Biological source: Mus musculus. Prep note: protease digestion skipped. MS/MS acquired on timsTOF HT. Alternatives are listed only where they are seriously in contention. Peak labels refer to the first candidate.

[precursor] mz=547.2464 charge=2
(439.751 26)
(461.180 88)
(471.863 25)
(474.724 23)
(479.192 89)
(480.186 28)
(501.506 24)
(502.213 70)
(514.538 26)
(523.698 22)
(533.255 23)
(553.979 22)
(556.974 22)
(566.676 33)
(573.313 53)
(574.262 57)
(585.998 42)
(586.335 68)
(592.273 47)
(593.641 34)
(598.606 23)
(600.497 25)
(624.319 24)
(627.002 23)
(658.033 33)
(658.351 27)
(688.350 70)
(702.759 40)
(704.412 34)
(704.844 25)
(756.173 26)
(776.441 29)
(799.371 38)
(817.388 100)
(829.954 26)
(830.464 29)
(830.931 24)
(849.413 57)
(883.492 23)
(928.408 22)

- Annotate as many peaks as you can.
  461.180 is b4-H2O; 479.192 is b4; 502.213 is y4; 573.313 is PHLPQ internal; 574.262 is b5-H2O; 592.273 is b5; 799.371 is b7-H2O; 817.388 is b7; 849.413 is y7; 928.408 is b8-H2O

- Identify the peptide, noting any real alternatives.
  EDPHLPQEE
Conf.: very high

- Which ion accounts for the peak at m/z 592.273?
  m/z 592.273, ion b5, the first 5 residues (EDPHL), charge 1+.

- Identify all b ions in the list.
  b4, b5 and b7.